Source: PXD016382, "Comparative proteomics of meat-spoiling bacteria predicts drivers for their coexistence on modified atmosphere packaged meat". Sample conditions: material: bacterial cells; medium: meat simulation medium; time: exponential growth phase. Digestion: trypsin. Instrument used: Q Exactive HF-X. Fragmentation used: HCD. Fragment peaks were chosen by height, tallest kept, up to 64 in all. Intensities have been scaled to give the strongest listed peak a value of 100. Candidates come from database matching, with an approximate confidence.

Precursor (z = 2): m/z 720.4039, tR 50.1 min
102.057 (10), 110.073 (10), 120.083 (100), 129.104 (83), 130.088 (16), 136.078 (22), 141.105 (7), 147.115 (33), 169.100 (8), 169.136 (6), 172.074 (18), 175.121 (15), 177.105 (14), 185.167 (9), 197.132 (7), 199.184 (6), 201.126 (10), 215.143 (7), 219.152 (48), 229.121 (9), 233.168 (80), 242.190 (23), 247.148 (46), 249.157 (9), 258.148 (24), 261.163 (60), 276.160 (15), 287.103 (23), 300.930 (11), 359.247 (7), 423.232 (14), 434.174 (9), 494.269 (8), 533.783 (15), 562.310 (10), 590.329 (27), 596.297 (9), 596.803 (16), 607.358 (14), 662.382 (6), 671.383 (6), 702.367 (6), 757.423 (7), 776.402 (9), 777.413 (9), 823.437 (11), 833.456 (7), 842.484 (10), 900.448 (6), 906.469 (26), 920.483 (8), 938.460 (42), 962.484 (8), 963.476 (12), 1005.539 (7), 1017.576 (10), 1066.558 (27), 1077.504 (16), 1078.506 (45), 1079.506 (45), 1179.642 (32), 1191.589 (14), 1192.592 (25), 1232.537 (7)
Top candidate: FILKDTDLAFEK
Estimated probability: 99%
Mass error: +15.6 ppm
Backbone bonds with an ion: 9 of 11
From protein: ABC transporter ATP-binding protein (yclH, A0A1D2LP82)
Residues: 21-32
Organism: Brochothrix thermosphacta
Observed mass: 1438.793 Da
Ions assigned: 120.083 (imm. F), 129.104 (y1-H2O), 233.168 (a2), 261.163 (b2), 938.460 (y8), 147.115 (y1), 1179.642 (y10), 590.329 (y5-NH3), 1066.558 (y9), 258.148 (y2-H2O), 242.190 (internal LK), 130.088 (y1-NH3), 276.160 (y2), 533.783 (y9++), 607.358 (y5), 423.232 (y3), 823.437 (y7), 201.126 (internal DL-CO), 1017.576 (b9), 102.057 (imm. E), 229.121 (internal DL), 494.269 (y4), 833.456 (b7)